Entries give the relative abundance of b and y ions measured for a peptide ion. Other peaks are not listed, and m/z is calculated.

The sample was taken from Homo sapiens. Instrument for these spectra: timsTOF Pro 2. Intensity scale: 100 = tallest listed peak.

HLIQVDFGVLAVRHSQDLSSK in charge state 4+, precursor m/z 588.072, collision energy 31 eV
251.150 100 b_2
321.177 90 y_3
353.698 72 b_6 2+
364.234 52 b_3
434.261 47 y_4
455.743 60 b_8 2+
492.293 88 b_4
505.277 48 b_9 2+
529.273 46 y_9 2+
578.807 70 y_10 2+
591.361 56 b_5
614.326 67 y_11 2+
670.868 70 y_12 2+
706.388 53 b_6
720.402 58 y_13 2+
748.913 83 y_14 2+
764.378 50 y_7
822.447 56 y_15 2+
879.960 37 y_16 2+
900.997 67 b_16 2+
901.437 35 y_8
910.478 42 b_8
958.510 40 b_17 2+
1009.547 42 b_9
1156.607 6 y_10

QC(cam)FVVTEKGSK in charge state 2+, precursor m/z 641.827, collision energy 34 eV
289.096 65 b_2
548.304 86 y_5
649.352 95 y_6
748.420 100 y_7
847.488 69 y_8

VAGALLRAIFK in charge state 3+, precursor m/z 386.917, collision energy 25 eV
466.308 100 y_8 2+
494.819 71 y_9 2+
530.337 52 y_10 2+
634.404 57 y_5
860.572 86 y_7
931.609 29 y_8
988.630 80 y_9

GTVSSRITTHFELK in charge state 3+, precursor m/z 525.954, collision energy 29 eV
260.197 20 y_2
438.235 30 y_7 2+
536.308 15 y_4
572.827 17 y_9 2+
588.310 15 b_6
594.312 26 b_11 2+
616.343 35 y_10 2+
658.833 20 b_12 2+
659.859 66 y_11 2+
709.394 100 y_12 2+
774.414 14 y_6
802.442 21 b_8
875.462 31 y_7
903.489 20 b_9
1040.548 6 b_10

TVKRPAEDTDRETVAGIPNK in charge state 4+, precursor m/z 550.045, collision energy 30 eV
261.156 34 y_2
358.208 55 y_3
557.280 65 b_10 2+
599.351 47 y_6
650.846 48 y_12 2+
699.852 46 b_12 2+
708.360 38 y_13 2+
750.376 52 b_13 2+
772.881 54 y_14 2+
782.452 37 b_7
799.910 53 b_14 2+
808.400 33 y_15 2+
856.926 100 y_16 2+
863.940 52 b_16 2+
897.479 28 b_8
920.482 39 b_17 2+

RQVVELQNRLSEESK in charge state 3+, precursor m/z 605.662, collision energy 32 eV
234.145 34 y_2
363.187 36 y_3
562.320 34 b_9 2+
602.320 48 y_10 2+
612.346 53 b_5
618.862 16 b_10 2+
662.378 48 b_11 2+
692.346 39 y_6
725.430 36 b_6
726.900 100 b_12 2+
791.421 81 b_13 2+
834.937 55 b_14 2+
853.489 50 b_7
962.490 53 y_8